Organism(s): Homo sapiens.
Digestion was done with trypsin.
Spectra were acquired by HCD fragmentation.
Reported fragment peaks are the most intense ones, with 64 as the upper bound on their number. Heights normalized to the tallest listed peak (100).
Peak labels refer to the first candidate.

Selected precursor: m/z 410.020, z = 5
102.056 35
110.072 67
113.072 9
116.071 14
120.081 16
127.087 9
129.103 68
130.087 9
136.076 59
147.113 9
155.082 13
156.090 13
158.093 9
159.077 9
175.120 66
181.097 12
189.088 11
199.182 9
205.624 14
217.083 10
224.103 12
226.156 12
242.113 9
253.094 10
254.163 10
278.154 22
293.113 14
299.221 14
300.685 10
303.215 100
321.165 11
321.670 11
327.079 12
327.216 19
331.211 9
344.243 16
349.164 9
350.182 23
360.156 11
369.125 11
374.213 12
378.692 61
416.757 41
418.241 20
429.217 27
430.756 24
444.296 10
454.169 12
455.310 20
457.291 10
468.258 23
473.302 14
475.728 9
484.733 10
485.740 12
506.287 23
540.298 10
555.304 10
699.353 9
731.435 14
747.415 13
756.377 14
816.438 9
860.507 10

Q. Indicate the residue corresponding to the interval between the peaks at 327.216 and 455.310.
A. The gap equals 128.094 and corresponds to lysine (K), which has a residue mass of 128.095.

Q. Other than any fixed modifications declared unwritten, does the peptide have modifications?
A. None to report.

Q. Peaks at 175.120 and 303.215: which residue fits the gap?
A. The spacing of 128.095 matches lysine (K), whose residue mass is 128.095.

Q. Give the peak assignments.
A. immonium E 102.06, immonium H 110.07, immonium Y 136.08, y1-NH3 158.09, int TG 159.08, y1 175.12, int SE-CO 189.09, int SE 217.08, int HD 253.09, y4(2+) 278.15, int YE 293.11, a3 299.22, b5-H2O(2+) 300.69, y2 303.22, y5(2+) 321.67, b3 327.22, y6(2+) 350.18, b6(2+) 374.21, y7(2+) 378.69, y3 418.24, y8(2+) 429.22, b7(2+) 430.76, b4 455.31, y9-H2O(2+) 484.73, y4 555.30, y6 699.35, b6 747.42, y7 756.38, b7 860.51

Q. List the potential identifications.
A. RGLKYELISETGGSHDKR (0.99)

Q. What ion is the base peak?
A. m/z 303.215 represents y2, namely the last 2 residues (KR), charge 1+.

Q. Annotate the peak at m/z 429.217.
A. The ion at m/z 429.217 is y8(2+), corresponding to the last 8 residues (TGGSHDKR), charge 2+.

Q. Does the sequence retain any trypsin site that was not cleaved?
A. Yes, 3: after R1, K4 and K17.